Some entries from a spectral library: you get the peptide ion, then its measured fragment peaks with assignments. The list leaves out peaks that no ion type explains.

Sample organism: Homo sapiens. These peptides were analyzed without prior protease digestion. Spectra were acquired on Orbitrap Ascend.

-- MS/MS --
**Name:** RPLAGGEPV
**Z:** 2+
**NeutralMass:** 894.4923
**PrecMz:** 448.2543
MZ        INTENSITY label
-----------------------------
215.139   0.548     y2
237.135   0.018     b2-NH3
254.161   0.018     b2
276.667   0.015     b6²⁺
284.124   0.012     internal-GEP
367.244   0.013     b3
438.282   0.025     b4
495.304   0.017     b5
552.327   0.088     b6
653.374   0.323     a7
663.358   0.045     b7-H2O
681.368   1.000     b7
Estimated confidence: secure